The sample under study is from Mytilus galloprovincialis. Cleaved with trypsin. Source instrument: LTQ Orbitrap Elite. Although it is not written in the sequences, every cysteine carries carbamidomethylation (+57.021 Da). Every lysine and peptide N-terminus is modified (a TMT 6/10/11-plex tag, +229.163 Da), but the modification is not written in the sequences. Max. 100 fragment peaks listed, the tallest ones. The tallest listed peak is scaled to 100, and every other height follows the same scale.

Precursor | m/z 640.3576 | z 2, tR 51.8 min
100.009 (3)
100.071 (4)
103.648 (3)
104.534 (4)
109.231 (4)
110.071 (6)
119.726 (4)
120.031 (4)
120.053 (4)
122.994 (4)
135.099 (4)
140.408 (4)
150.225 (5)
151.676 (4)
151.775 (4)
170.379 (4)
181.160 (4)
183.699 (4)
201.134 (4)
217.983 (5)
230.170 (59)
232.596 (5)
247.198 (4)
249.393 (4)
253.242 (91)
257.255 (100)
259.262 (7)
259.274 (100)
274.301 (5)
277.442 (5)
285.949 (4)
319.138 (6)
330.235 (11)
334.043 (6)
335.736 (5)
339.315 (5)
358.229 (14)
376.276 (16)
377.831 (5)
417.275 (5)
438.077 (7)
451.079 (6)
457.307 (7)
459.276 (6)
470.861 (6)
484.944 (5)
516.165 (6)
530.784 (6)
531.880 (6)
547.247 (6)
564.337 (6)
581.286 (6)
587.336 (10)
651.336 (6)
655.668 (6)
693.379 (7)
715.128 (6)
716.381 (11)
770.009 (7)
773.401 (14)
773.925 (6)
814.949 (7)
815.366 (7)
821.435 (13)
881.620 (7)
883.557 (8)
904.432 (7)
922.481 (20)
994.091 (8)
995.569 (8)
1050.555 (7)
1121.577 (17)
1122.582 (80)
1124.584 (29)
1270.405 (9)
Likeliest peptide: QTGAEGMK
Certainty: 0.90
Other candidates: none close
Backbone bonds with an ion: 6 of 7
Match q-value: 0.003
Protein match: Myosin XVIII (MGAL_10B019248, A0A8B6FHP7)
Protein positions: 1672-1679
Neutral mass: 1278.701 Da
Residues whose order the peaks leave open: G3-A4
Interpreted peaks:
376.276 → y1
564.337 → y3
693.379 → y4
821.435 → y6
922.481 → y7
358.229 → b1
459.276 → b2
587.336 → b4
716.381 → b5
773.401 → b6
904.432 → b7
330.235 → a1
230.170 → cleaved tag